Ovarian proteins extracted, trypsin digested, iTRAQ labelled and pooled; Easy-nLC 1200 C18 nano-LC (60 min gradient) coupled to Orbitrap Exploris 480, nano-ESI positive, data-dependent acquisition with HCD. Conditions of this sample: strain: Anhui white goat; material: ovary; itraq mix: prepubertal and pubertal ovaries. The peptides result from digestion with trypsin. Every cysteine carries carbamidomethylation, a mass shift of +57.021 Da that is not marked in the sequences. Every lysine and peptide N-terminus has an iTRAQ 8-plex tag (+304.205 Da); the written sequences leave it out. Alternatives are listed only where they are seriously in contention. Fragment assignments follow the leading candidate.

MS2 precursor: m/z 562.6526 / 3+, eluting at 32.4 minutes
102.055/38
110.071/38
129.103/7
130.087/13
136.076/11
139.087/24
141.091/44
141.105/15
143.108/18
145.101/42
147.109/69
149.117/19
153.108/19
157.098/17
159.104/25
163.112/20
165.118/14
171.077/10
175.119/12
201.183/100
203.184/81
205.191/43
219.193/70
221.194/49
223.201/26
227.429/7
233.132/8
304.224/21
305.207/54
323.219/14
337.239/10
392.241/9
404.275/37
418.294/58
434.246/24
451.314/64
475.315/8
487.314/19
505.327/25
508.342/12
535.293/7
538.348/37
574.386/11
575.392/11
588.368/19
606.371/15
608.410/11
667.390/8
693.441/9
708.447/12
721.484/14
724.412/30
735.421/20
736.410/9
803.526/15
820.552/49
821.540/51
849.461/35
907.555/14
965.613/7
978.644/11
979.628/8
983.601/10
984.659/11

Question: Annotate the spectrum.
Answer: {"451.314": "y1", "538.348": "y2", "667.390": "y3", "724.412": "y4", "418.294": "b1", "505.327": "b2", "606.371": "b3", "735.421": "b4", "849.461": "b5", "487.314": "b2-H2O", "588.368": "b3-H2O", "102.055": "imm E"}

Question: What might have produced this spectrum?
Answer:
- LSTENLGESK, probability 99%

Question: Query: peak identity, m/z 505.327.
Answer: At m/z 505.327: b2, corresponding to the first 2 residues (LS), charge 1+.

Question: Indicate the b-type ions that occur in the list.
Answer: b1, b2, b3, b4 and b5.

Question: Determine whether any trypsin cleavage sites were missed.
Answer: Missed cleavages: none.